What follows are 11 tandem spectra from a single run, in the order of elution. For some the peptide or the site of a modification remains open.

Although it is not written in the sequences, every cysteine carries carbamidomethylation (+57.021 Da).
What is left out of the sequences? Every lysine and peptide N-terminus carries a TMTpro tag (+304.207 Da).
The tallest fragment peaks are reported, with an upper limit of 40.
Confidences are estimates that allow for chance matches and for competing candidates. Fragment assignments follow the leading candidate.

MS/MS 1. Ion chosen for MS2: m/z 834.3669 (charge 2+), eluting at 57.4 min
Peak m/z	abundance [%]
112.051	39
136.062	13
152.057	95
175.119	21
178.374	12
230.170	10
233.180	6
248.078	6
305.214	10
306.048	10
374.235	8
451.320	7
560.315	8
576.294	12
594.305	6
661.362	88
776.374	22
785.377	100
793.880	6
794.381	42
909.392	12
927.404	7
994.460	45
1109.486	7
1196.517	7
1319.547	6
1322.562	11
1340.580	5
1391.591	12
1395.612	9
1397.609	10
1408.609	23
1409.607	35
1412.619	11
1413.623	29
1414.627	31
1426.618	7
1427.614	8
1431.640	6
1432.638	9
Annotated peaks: {"175.119": "y1+ +R", "560.315": "y6+", "661.362": "y7+ +T", "994.460": "y10+ +SMD", "1109.486": "y11+ +D", "1196.517": "y12+ +S", "576.294": "b3-H3PO4+", "909.392": "b6-H3PO4+", "785.377": "precursor-H3PO4++", "305.214": "cleaved tag"}
Peptide matches:
  S[Phospho]SDSMDTGAGSIR (0.98)
Calculated mass: 1666.7194 Da

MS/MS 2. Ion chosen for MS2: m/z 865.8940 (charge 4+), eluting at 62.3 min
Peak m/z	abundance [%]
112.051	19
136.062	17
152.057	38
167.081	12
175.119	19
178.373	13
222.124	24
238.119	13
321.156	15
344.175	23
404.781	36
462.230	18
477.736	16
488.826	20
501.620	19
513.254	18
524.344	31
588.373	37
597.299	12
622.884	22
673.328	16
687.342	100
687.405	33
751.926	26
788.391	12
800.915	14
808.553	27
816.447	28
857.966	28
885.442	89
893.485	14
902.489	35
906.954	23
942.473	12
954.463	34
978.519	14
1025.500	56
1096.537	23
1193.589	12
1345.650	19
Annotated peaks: {"175.119": "y1+ +R", "462.230": "y4+ +SAE", "687.342": "y6+ +PQ", "344.175": "y6++", "788.391": "y7+ +T", "885.442": "y8+ +P", "808.553": "b2+ +AK", "404.781": "b2++", "488.826": "b4++ +PA", "524.344": "b5++ +A", "588.373": "b6++ +Q", "800.915": "b9++ +S[Phospho]EE", "954.463": "y9-H3PO4+", "477.736": "y9-H3PO4++", "1025.500": "y10-H3PO4+", "513.254": "y10-H3PO4++", "1096.537": "y11-H3PO4+", "1193.589": "y12-H3PO4+", "597.299": "y12-H3PO4++", "622.884": "b7-H3PO4++", "687.405": "b8-H3PO4++", "751.926": "b9-H3PO4++", "816.447": "b10-H3PO4++", "906.954": "b11-H2O++", "902.489": "b12-H3PO4++", "942.473": "b12-H2O++"}
Peptide matches:
  AKPAAQS[Phospho]EEETATS[Phospho]PAAS[Phospho]PTPQSAER (0.55)
  AKPAAQS[Phospho]EEET[Phospho]ATSPAAS[Phospho]PTPQSAER (0.40)
Positional isomers that this scan does not fully resolve.

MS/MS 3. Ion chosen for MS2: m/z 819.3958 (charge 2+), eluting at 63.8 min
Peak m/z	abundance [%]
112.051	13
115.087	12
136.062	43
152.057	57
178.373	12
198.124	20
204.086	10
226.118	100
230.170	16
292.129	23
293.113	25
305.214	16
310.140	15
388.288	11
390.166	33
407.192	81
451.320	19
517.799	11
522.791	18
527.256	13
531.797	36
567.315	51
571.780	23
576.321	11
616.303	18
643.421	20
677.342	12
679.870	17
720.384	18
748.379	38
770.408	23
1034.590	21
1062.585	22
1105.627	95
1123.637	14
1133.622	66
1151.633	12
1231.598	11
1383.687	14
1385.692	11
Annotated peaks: {"310.140": "y2+ +QY", "407.192": "y3+ +P", "1231.598": "b9+", "616.303": "b9++", "292.129": "y2-H2O+", "293.113": "y2-NH3+", "390.166": "y3-NH3+", "643.421": "b3-H2O+", "1062.585": "b8-H3PO4+", "531.797": "b8-H3PO4++", "571.780": "b8-H2O++", "1133.622": "b9-H3PO4+", "567.315": "b9-H3PO4++", "679.870": "b11-H3PO4++", "770.408": "precursor-H3PO4++", "198.124": "internal PQ-CO", "226.118": "internal PQ", "305.214": "cleaved tag"}
Peptide matches:
  RLSSSSS[Phospho]AAPQY (0.55)
  RLSSSS[Phospho]SAAPQY (0.20)
  RLSSS[Phospho]SSAAPQY (0.05)
Positional isomers that this scan does not fully resolve.

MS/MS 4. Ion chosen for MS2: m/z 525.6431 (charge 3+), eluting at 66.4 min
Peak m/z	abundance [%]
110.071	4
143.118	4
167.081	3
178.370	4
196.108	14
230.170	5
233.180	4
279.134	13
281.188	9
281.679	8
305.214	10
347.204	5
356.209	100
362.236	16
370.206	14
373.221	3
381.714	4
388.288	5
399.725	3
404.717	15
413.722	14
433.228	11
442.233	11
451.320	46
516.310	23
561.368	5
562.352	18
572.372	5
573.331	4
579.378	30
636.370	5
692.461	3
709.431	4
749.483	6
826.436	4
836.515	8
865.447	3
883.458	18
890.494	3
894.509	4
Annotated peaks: {"451.320": "y1+ +K", "579.378": "y2+ +Q", "692.461": "y3+ +L", "749.483": "y4+ +G", "836.515": "y5+ +S", "362.236": "b1+ +G", "516.310": "b3+ +PG", "573.331": "b4+ +G", "826.436": "b7+ +S[Dehydrated]PS", "883.458": "b8+ +G", "561.368": "y2-H2O+", "562.352": "y2-NH3+", "281.679": "y2-NH3++", "865.447": "b8-H2O+", "305.214": "cleaved tag"}
Peptide matches:
  GPGGS[Dehydrated]PSGLQK (0.85)
Calculated mass: 1573.9073 Da

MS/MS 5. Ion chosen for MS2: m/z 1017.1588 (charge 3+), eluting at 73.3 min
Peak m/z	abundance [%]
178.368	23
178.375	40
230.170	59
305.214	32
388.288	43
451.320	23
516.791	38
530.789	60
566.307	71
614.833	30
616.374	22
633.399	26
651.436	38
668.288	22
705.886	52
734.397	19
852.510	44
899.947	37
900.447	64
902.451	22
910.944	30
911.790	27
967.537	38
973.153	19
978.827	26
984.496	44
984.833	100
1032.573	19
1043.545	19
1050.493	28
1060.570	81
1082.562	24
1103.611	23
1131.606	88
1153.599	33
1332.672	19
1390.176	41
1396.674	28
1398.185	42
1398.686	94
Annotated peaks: {"651.436": "y3+ +KLS", "852.510": "y5+ +SN", "967.537": "y6+ +D", "1082.562": "y7+ +D", "1153.599": "y8+ +A", "633.399": "b3+ +TAR", "1060.570": "b7+", "530.789": "b7++", "1131.606": "b8+ +A", "566.307": "b8++", "614.833": "b9++ +P", "910.944": "y15-H3PO4++", "616.374": "b3-NH3+", "1043.545": "b7-NH3+", "705.886": "b11-H3PO4++", "734.397": "b12-H3PO4++", "899.947": "b15-H3PO4++", "1050.493": "b18-H3PO4++", "1032.573": "a7+", "1103.611": "a8+", "984.496": "precursor-H3PO4+++", "305.214": "cleaved tag", "900.447": "b15-H3PO4++ 13C", "984.833": "precursor-H3PO4+++ 13C"}
Peptide matches:
  TARPNSEAPLS[Phospho]GSEDADDSNKLS (0.98)
Calculated mass: 3048.4534 Da

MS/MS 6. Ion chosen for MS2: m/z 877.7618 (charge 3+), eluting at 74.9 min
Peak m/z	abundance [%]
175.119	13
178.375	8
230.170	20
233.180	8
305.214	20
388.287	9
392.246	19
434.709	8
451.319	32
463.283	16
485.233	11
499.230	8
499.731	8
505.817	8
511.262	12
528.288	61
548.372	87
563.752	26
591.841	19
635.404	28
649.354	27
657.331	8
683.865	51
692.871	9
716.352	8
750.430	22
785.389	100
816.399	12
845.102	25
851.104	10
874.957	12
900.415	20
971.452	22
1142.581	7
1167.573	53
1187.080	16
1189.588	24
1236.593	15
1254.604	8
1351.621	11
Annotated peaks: {"175.119": "y1+ +R", "528.288": "y5+", "657.331": "y6+ +E", "785.389": "y8+ +GA", "900.415": "y9+ +N[Deamidated]", "971.452": "y10+ +A", "1167.573": "y12+ +PV", "392.246": "b1+ +S", "505.817": "b3++ +WK", "591.841": "b5++ +GD", "649.354": "b6++ +D", "511.262": "y5-NH3+", "1236.593": "y13-H3PO4+", "1351.621": "y14-H3PO4+", "683.865": "b7-H3PO4++", "874.957": "b11-H3PO4++", "845.102": "precursor-H3PO4+++", "305.214": "cleaved tag"}
Peptide matches:
  SWKGDDS[Phospho]PVAN[Deamidated]GAEPAGQR (0.90)
Calculated mass: 2630.2623 Da

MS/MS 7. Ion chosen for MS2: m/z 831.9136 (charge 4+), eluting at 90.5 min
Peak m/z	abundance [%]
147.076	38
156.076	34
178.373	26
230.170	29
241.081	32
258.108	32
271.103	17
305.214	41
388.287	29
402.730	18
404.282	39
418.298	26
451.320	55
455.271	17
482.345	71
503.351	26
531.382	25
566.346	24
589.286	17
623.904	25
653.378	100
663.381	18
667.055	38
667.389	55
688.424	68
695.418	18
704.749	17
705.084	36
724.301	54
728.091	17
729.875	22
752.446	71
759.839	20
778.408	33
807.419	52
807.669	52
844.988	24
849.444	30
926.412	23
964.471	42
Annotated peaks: {"156.076": "y1+ +H", "271.103": "y2+ +D", "402.730": "y4++ +TK", "589.286": "y7++ +EED", "418.298": "b1+ +L", "531.382": "b2+ +L", "482.345": "b3++ +K", "623.904": "b6++ +PGE", "688.424": "b7++ +E", "844.988": "b10++ +PSE", "807.419": "precursor-H3PO4++++", "305.214": "cleaved tag", "807.669": "precursor-H3PO4++++ 13C"}
Peptide matches:
  LLKPGEEPSEY[Phospho]TDEEDTKDH (0.50)
  LLKPGEEPSEYT[Phospho]DEEDTKDH (0.35)
  LLKPGEEPS[Phospho]EYTDEEDTKDH (0.10)
Positional isomers that this scan does not fully resolve.

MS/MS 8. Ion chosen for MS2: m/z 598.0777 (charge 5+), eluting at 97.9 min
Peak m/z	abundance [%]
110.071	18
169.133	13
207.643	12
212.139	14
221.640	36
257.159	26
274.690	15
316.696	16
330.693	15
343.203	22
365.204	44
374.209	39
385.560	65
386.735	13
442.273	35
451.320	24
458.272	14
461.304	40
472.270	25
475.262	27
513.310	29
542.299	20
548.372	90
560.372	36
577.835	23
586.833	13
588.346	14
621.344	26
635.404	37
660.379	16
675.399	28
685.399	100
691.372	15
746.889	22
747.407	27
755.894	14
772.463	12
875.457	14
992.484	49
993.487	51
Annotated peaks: {"451.320": "y1+ +K", "548.372": "y2+ +P", "274.690": "y2++", "635.404": "y3+ +S", "772.463": "y4+ +H", "386.735": "y4++", "586.833": "y8++", "442.273": "b1+ +H", "221.640": "b1++", "513.310": "b2+ +A", "257.159": "b2++", "660.379": "b3+ +F", "330.693": "b3++", "747.407": "b4+ +S", "374.209": "b4++", "472.270": "b6++ +PV", "621.344": "y9-H3PO4++", "365.204": "b4-H2O++", "542.299": "b8-H3PO4++", "110.071": "imm H"}
Peptide matches:
  HAFSPVAS[Phospho]VES[Phospho]AS[Phospho]GETLHSPK (0.75)
  HAFSPVAS[Phospho]VES[Phospho]ASGET[Phospho]LHSPK (0.15)
Positional isomers that this scan does not fully resolve.

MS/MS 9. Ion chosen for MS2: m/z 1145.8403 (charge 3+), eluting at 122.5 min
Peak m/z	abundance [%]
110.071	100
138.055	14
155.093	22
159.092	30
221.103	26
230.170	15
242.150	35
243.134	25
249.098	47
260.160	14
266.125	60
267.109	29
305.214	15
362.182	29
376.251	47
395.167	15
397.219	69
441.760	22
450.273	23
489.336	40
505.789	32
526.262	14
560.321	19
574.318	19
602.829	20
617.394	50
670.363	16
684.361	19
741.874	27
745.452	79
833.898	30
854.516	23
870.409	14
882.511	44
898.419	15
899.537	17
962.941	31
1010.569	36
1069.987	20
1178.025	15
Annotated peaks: {"260.160": "y2+ +QL", "397.219": "y3+ +H", "526.262": "y4+ +E", "870.409": "y7+ +GTW", "376.251": "b1+ +A", "489.336": "b2+ +L", "617.394": "b3+ +Q", "745.452": "b4+ +Q", "882.511": "b5+ +H", "441.760": "b5++", "1010.569": "b6+ +Q", "505.789": "b6++", "574.318": "b7++ +H", "602.829": "b8++ +G", "684.361": "b9++ +Y", "741.874": "b10++ +D", "242.150": "y2-H2O+", "243.134": "y2-NH3+", "833.898": "b12-H3PO4++", "898.419": "b13-H3PO4++", "962.941": "b14-H3PO4++", "1069.987": "b16-H3PO4++", "1178.025": "b18-H3PO4++", "854.516": "a5+", "249.098": "internal EH-H2O", "266.125": "internal QH", "267.109": "internal EH", "395.167": "internal EHQ", "110.071": "imm H", "159.092": "imm W", "305.214": "cleaved tag"}
Peptide matches:
  ALQQHQHGYDS[Phospho]DEEVDSELGTWEHQL (0.99)
Calculated mass: 3434.5013 Da

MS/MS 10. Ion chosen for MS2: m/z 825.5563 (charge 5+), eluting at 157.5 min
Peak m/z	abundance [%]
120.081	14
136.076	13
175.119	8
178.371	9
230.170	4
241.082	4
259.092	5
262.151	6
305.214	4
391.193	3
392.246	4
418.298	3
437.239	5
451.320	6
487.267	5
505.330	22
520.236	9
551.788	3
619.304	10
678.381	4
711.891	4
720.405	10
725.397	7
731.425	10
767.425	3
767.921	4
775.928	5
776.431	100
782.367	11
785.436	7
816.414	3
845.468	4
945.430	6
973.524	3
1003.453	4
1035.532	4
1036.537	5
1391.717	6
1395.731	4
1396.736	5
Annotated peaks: {"175.119": "y1+ +R", "262.151": "y2+ +S", "391.193": "y3+ +E", "520.236": "y4+ +E", "619.304": "y5+ +V", "782.367": "y6+ +Y", "945.430": "y7+ +Y", "392.246": "b1+ +S", "505.330": "b2+ +L", "731.425": "b4+ +PE", "845.468": "b5+ +N", "973.524": "b6+ +Q", "437.239": "internal PPIE", "120.081": "imm F", "136.076": "imm Y", "305.214": "cleaved tag"}
Peptide matches:
  SLPENQEEAEEVFDPPIELS[Phospho]S[Phospho]DEEYYVEESR at M+1 (0.85)
Calculated mass: 4121.7404 Da

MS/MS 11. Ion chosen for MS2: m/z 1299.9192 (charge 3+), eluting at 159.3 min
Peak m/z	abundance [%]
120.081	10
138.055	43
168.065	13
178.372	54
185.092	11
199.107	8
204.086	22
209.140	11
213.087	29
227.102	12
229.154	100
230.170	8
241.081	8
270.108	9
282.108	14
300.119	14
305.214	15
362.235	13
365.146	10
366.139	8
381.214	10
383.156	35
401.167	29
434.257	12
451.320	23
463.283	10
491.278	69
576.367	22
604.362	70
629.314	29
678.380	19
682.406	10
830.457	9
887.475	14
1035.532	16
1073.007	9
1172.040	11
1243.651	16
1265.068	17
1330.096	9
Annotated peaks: {"229.154": "y2+ +PL", "629.314": "y6+", "362.235": "b1+ +G", "491.278": "b2+ +E", "604.362": "b3+ +I", "830.457": "b5+ +PE", "887.475": "b6+ +G", "1243.651": "b9+ +LQD", "1073.007": "b16++", "1172.040": "b18-H3PO4++", "1265.068": "b20-H3PO4++", "463.283": "a2+", "576.367": "a3+", "185.092": "internal PD-CO", "199.107": "internal TP", "213.087": "internal PD", "227.102": "internal PE", "282.108": "internal PDS-H2O", "300.119": "internal PDS", "401.167": "internal PDST", "305.214": "cleaved tag"}
Peptide matches:
  GEIPEGLQDWEEGREDS[Phospho]EADELGETLPDSTPL (0.85)
Calculated mass: 3896.7326 Da

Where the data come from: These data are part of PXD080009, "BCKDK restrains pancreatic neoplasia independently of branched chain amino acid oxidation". The material is from Mus musculus. Experimental condition: material: pancreas tissue; extract: phosphopeptide enrichment (Fe-NTA). Peptides were generated by digestion with trypsin. MS instrument: Orbitrap Fusion Lumos | fragmentation: HCD.